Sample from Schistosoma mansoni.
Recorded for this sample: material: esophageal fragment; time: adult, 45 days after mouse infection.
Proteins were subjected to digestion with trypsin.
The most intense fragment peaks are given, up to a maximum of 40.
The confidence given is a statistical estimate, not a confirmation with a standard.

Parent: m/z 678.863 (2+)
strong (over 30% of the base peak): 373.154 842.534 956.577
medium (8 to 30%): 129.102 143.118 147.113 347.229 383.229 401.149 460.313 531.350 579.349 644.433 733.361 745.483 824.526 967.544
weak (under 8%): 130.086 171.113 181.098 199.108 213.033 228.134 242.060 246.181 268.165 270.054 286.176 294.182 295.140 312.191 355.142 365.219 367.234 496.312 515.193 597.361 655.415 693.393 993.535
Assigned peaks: 147.11: y1 +K, 246.18: y2 +V, 347.23: y3 +T, 460.31: y4 +L, 531.35: y5 +A, 644.43: y6 +I, 745.48: y7 +T, 842.53: y8 +P, 956.58: y9 +N, 401.15: b4, 515.19: b5 +N, 129.10: y1-H2O, 130.09: y1-NH3, 824.53: y8-H2O, 213.03: b2-H2O, 270.05: b3-H2O, 373.15: a4, 143.12: int. GI-CO, 171.11: int. GI, 181.10: int. PT-H2O, 199.11: int. PT, 228.13: int. IN, 268.17: int. TIA-H2O, 286.18: int. TIA, 294.18: int. PTI-H2O, 312.19: int. PTI, 383.23: int. PTIA, 496.31: int. PTIAL, 597.36: int. PTIALT
Call: C(+39.99)SGINPTIALTVK - 0.75
Precursor neutral mass: 1355.711 Da